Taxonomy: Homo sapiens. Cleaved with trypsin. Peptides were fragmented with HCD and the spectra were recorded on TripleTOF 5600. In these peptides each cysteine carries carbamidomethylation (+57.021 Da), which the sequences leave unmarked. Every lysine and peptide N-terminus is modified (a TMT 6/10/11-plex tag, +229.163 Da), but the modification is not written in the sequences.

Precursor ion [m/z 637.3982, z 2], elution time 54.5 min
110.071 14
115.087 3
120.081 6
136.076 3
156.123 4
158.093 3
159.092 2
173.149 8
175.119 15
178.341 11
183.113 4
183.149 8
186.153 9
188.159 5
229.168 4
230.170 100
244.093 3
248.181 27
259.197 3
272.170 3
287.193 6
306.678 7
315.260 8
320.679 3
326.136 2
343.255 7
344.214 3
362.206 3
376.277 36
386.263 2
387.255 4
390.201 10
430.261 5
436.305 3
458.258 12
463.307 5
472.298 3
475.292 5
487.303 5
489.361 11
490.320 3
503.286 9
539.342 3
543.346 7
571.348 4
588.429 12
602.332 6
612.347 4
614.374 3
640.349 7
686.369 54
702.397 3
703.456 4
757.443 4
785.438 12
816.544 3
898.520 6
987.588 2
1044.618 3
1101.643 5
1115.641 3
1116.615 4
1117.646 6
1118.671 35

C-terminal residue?
K = lysine.

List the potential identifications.
GGNLDVLK
ID confidence: 0.99
Close rivals: none close

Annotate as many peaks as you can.
376.28 -> y(1) | 489.36 -> y(2) | 588.43 -> y(3) | 703.46 -> y(4) | 816.54 -> y(5) | 287.19 -> b(1) | 344.21 -> b(2) | 458.26 -> b(3) | 686.37 -> b(5) | 785.44 -> b(6) | 898.52 -> b(7) | 259.20 -> a(1) | 430.26 -> a(3) | 757.44 -> a(6) | 230.17 -> cleaved tag

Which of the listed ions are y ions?
y1, y2, y3, y4 and y5.

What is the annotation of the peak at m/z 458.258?
The signal at m/z 458.258 is annotated b(3): the first 3 residues (GGN), charge 1+.

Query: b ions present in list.
b1, b2, b3, b5, b6 and b7.

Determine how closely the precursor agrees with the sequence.
The calculated m/z comes out at 637.3976, for an error of +0.9 ppm.